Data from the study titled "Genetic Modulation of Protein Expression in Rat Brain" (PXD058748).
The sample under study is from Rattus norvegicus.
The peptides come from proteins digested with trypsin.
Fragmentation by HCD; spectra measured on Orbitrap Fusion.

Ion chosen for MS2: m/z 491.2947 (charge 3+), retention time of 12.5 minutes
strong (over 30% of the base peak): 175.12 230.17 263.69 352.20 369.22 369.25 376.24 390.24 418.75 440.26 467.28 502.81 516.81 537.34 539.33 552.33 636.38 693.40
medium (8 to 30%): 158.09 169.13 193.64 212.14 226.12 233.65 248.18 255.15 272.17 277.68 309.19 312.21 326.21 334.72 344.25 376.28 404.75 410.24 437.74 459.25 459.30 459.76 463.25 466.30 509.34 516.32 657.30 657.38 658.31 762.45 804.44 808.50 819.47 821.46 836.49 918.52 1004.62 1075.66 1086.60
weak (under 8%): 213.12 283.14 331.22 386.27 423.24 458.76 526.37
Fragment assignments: 175.12 (y1 +R) | 272.17 (y2 +P) | 369.22 (y3 +P) | 440.26 (y4 +A) | 539.33 (y5 +V) | 636.38 (y6 +P) | 693.40 (y7 +G) | 821.46 (y8 +Q) | 918.52 (y9 +P) | 459.76 (y9++) | 1086.60 (y11 +PA) | 386.27 (b1 +(tmt)-R) | 193.64 (b1++) | 277.68 (b3++ +PA) | 326.21 (b4++ +P) | 390.24 (b5++ +Q) | 836.49 (b6 +G) | 418.75 (b6++) | 467.28 (b7++ +P) | 516.81 (b8++ +V) | 552.33 (b9++ +A) | 158.09 (y1-NH3) | 255.15 (y2-NH3) | 352.20 (y3-NH3) | 423.24 (y4-NH3) | 804.44 (y8-NH3) | 466.30 (b2-NH3) | 233.65 (b2-NH3++) | 537.34 (b3-NH3) | 762.45 (b5-NH3) | 819.47 (b6-NH3) | 410.24 (b6-NH3++) | 458.76 (b7-NH3++) | 526.37 (a3) | 808.50 (a6) | 226.12 (int. PQ) | 283.14 (int. PQG) | 230.17 (whole tag)
Peptide call: (tmt)-RPAPQGPVAPPR (confidence 99%)
Chemical formula: C63[13C]4H111N20[15N]O16 | Theoretical neutral mass: 1470.8622 Da | Mass error: +0.0 ppm | Matched intensity: 69% | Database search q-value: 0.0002 | Taxon: Rattus norvegicus